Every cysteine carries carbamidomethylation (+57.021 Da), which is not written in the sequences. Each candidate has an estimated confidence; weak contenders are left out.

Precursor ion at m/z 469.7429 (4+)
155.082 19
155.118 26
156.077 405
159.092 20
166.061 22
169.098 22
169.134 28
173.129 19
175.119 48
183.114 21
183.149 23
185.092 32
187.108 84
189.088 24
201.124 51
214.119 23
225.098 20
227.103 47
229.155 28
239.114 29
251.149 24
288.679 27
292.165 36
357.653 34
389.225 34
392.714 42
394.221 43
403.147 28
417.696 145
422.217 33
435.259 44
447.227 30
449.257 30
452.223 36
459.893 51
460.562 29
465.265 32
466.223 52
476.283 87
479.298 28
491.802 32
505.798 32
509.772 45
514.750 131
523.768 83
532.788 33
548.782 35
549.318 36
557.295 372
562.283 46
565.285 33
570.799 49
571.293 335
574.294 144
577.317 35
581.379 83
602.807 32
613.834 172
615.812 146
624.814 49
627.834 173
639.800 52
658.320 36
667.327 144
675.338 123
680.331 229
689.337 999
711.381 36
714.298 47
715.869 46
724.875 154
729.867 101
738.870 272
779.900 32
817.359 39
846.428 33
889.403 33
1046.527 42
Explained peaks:
187.108 y2+ +AP
422.217 b5+
1046.527 b10+
523.768 b10++
574.294 b11++ +T
624.814 b12++ +T
689.337 b13++ +E
459.893 b13+++
738.870 b14++ +V
169.098 y2-H2O+
565.285 b11-H2O++
615.812 b12-H2O++
680.331 b13-H2O++
729.867 b14-H2O++
779.900 b15-NH3++
394.221 a5+
214.119 internal-VGG
What it could be:
  VGAGHFRSPHTTEVVGGAP, probability 90%
PTMs: none
Formula: C82H126N26O25
Source protein: Integrin alpha-4 (Itga4, Q00651)
Protein positions: 262-280
Species: Mus musculus
Stretches of unproven order: V1-H5, F6-H10, V15-G17, A18-P19

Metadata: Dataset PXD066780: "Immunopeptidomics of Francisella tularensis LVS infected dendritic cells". MHC-II (I-Ab) complexes were immunoprecipitated with Y-3P antibody, acid-eluted and cleaned by SCX and C18 solid-phase extraction. Bacterial pellets were lysed in SDC and digested with Lys-C/trypsin. Nano-LC C18 reversed phase with positive-mode HCD DDA on a Q Exactive. No digest: the peptides were measured without adding a protease. Mass spectrometer used: Q Exactive.